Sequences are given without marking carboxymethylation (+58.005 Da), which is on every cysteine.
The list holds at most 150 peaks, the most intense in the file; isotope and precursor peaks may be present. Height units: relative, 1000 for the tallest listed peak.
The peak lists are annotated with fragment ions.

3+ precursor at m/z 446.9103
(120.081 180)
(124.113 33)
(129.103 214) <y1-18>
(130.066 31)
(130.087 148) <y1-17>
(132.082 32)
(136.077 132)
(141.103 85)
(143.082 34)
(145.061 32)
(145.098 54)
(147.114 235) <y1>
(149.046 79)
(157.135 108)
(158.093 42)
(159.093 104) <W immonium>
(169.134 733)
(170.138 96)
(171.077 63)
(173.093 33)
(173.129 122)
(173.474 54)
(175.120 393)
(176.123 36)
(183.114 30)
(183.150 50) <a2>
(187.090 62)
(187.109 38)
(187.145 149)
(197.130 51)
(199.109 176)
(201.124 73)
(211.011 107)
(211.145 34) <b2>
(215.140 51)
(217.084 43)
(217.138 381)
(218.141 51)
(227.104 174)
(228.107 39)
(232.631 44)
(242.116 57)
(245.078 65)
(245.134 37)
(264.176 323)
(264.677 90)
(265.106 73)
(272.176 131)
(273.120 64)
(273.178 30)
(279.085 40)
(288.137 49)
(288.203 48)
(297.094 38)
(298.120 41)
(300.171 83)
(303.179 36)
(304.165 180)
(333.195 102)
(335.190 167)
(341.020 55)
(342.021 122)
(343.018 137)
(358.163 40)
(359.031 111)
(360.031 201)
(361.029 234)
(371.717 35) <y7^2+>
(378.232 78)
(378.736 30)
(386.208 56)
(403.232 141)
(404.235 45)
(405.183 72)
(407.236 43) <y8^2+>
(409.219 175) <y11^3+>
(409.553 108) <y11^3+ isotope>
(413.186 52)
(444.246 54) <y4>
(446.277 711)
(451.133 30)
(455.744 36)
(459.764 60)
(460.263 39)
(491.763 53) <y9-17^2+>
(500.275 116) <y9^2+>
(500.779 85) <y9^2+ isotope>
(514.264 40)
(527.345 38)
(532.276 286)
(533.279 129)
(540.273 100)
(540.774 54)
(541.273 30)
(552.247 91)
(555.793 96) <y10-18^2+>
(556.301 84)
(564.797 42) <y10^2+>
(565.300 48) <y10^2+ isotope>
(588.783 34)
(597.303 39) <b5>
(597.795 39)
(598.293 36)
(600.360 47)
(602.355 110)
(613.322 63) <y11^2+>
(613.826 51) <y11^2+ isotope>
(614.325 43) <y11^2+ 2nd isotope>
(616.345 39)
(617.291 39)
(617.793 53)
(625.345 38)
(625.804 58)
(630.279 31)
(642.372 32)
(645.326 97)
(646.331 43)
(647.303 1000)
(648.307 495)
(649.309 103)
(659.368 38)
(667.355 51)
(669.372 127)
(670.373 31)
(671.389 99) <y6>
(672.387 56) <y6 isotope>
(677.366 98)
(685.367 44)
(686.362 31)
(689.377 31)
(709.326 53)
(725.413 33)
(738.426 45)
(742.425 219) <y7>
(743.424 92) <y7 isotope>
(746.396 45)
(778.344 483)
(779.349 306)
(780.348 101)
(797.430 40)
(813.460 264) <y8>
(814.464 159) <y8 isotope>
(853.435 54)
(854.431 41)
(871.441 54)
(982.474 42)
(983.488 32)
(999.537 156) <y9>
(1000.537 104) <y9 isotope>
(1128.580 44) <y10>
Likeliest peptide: LPEWAAARPAEK, 0.99
Molecular formula: C61H95N17O17
Calculated mass: 1337.7092 Da
Error: -0.1 ppm
Explained intensity: 19%
Backbone bonds with an ion: 8 of 11
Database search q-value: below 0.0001
Neutral mass: 1337.709 Da
Order taken from the database: A7-R8, P9-E11

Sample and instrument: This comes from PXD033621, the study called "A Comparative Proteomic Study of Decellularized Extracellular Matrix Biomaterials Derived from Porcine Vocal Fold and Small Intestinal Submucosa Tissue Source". The sample was obtained from Sus scrofa. Peptides were generated by digestion with trypsin. Tandem mass spectra were obtained on Orbitrap Fusion.